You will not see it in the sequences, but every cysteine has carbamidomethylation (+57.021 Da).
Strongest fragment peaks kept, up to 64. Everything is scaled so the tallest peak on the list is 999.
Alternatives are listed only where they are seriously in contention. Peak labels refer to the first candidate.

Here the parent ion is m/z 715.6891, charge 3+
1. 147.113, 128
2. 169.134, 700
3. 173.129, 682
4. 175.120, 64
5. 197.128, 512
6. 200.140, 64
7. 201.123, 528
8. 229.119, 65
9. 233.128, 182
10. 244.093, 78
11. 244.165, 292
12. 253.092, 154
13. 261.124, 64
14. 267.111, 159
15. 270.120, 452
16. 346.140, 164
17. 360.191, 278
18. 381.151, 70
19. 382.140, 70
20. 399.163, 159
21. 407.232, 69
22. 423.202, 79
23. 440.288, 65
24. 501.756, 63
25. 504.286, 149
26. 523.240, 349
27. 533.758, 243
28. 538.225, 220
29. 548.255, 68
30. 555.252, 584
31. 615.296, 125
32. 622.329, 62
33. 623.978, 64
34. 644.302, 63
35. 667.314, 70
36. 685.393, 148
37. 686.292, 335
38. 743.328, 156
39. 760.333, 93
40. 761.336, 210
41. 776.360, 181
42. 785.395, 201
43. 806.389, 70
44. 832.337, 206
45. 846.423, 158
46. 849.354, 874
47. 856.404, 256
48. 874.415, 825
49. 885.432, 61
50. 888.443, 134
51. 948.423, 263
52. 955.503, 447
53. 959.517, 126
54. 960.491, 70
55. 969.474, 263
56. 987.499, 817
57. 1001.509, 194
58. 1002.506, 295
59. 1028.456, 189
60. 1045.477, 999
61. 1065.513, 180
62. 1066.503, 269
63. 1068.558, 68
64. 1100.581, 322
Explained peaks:
270.12  y2
399.16  y3
555.25  y5
686.29  y6
849.35  y7
948.42  y8
1045.48  y9
523.24  y9 2+
761.34  b7
874.42  b8
987.50  b9
1100.58  b10
253.09  y2-NH3
381.15  y3-H2O
382.14  y3-NH3
538.23  y5-NH3
1028.46  y9-NH3
856.40  b8-H2O
846.42  a8
169.13  internal PV-CO
173.13  internal SL-CO
197.13  internal PV
201.12  internal SL
229.12  internal VE
267.11  internal EH
360.19  internal PVY
423.20  internal GVEH
548.26  internal PVYMG
Proposed peptide: VKDDSESLLLPVYMGVEHN
Confidence: almost certain
Modified residues: none | Chemical formula: C94H149N23O32S | Calculated monoisotopic mass: 2144.0460 Da | Precursor error: -0.2 ppm | Intensity explained: 67% | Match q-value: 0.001 | Species: Bdellovibrio bacteriovorus | Neutral mass: 2144.045 Da | Residues the ladder does not order: V1-S7, G15-V16, H18-N19

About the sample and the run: Conditions of this sample: organism: Bdellovibrio bacteriovorus; material: cells; extract: whole cell extract; method: Q Exactive, HCD, 120 min gradient. The enzyme used for digestion was trypsin. These are HCD spectra.